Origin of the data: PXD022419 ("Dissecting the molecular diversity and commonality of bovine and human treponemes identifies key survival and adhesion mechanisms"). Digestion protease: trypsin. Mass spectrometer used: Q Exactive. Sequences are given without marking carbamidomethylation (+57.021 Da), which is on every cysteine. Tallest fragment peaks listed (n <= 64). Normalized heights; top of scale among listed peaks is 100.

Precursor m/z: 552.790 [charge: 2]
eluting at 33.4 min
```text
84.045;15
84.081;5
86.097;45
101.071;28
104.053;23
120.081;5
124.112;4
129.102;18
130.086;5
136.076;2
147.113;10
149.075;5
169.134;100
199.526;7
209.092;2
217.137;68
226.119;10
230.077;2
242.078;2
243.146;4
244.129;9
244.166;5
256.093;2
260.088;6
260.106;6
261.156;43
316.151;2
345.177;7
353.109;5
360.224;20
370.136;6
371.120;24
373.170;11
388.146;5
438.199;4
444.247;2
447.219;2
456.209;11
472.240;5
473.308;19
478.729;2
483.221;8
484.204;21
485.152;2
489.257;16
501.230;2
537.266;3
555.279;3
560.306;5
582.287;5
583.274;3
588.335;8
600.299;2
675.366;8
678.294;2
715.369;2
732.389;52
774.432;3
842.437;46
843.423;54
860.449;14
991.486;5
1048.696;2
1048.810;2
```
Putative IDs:
1) LMQGSDLVNK (0.99)
Modified residues: none; Chemical formula: C46H81N13O16S; Share of listed intensity explained: 65%; Bond coverage: 9 of 9; Neutral mass: 1103.565 Da; Residues whose order the peaks leave open: none
Fragment annotation: a2 = 217.137, y8-NH3 = 843.423, y7 = 732.389, y8-H2O = 842.437, L/I immonium = 86.097, y2 = 261.156, Q immonium = 101.071, M immonium = 104.053, y3 = 360.224, y4 = 473.308, y1-H2O = 129.102, Q-NH3 immonium = 84.045, y8 = 860.449, int. GSDL = 373.170, y1 = 147.113, y2-NH3 = 244.129, y5 = 588.335, y6 = 675.366, int. MQ = 260.106, int. GSD = 260.088, int. QGSD = 388.146, K-NH3 immonium = 84.081, y1-NH3 = 130.086, y9 = 991.486, y2-H2O = 243.146, y7-NH3 = 715.369, int. SDL = 316.151, int. GSD-H2O = 242.078